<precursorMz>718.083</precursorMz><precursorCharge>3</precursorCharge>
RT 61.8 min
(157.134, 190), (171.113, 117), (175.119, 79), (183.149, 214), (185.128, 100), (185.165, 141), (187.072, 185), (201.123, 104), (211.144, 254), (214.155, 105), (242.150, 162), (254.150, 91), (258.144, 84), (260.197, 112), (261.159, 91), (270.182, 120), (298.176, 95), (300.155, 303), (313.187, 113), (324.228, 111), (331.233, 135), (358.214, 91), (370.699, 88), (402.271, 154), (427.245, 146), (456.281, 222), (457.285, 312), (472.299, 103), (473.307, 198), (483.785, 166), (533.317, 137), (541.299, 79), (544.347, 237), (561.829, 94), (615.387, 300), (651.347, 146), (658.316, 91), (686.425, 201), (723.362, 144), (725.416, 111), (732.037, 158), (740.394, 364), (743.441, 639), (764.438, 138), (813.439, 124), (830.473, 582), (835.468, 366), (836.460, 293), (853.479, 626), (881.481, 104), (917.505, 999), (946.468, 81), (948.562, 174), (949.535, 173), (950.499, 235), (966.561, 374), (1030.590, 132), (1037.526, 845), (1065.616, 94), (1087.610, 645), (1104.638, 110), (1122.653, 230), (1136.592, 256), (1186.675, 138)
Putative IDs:
* QLALQEGLLVGISSGAAAAAAIK: 50%
* QLALQEGLLVGISSGAAAAAALK: 50%
These differ only by I and L, which have the same mass.
Labelled peaks for the leading candidate: 917.51 [y11] | 1087.61 [y13] | 743.44 [y9] | 853.48 [b8] | 830.47 [y10] | 966.56 [b9] | 835.47 [b8-H2O] | 740.39 [b7] | 615.39 [y7] | 544.35 [y6] | 1122.65 [b11] | 456.28 [y5-NH3] | 686.43 [y8] | 473.31 [y5] | 157.13 [int. LA-CO] | 949.54 [b9-NH3] | 242.15 [b2] | 402.27 [y4] | 723.36 [b7-NH3] | 1186.68 [y14] | 331.23 [y3] | 1030.59 [y12] | 813.44 [y10-NH3] | 270.18 [int. LVG] | 171.11 [int. GL] | 313.19 [b3] | 260.20 [y2] | 1104.64 [b11-H2O] | 214.16 [a2] | 201.12 [int. IS] | 185.13 [int. LA] | 258.14 [int. GIS]
Another precursor seems to contribute: EGLVSDAIESFIR, 2+, precursor 718.38. Ions: 175.12 [y1] | 187.07 [b2] | 300.16 [b3] | 651.35 [y5] | 950.50 [y8] | 1037.53 [y9] | 1136.59 [y10]

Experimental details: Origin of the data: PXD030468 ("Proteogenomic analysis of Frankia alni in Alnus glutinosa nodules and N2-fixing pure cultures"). Sample details: organism: Frankia alni; strain: ACN14a. Proteolytic enzyme: trypsin. Spectra were acquired on Q Exactive HF.